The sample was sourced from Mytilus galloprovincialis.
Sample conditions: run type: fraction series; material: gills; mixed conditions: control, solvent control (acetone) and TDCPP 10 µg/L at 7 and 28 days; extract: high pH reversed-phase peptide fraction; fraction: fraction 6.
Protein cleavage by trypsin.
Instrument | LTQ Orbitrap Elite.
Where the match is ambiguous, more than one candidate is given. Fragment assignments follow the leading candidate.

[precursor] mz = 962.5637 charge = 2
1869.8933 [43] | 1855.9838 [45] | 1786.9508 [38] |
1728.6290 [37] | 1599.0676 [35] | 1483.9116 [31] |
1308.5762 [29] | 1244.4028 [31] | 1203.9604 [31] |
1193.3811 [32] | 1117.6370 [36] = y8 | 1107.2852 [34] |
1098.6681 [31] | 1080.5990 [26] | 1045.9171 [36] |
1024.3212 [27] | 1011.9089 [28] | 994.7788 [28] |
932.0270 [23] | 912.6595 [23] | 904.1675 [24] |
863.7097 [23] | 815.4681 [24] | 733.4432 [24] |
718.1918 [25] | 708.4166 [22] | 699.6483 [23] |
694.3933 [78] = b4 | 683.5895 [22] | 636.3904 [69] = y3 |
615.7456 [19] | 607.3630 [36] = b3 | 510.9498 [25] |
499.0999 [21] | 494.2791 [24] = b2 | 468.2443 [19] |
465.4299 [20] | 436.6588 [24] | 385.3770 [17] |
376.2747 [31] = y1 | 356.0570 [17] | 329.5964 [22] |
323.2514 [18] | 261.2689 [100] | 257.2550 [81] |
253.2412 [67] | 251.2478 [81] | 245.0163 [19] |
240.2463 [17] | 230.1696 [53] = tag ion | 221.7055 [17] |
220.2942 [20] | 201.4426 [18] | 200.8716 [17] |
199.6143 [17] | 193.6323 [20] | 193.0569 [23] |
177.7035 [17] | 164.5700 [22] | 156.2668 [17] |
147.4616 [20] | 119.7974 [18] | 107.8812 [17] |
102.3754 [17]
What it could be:
- [TMT6plex]-TYLSLPAEIAPYK[TMT6plex], probability 90%
Chemical formula: C86[13C]8H148N16[15N]2O24; Theoretical neutral mass: 1923.1123 Da; Error: +0.3 ppm; Share of listed intensity explained: 17%; Bonds covered: 6 of 12; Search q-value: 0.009; From protein: Glycine--tRNA ligase (MGAL_10B063688, A0A8B6D126); Location: 605-617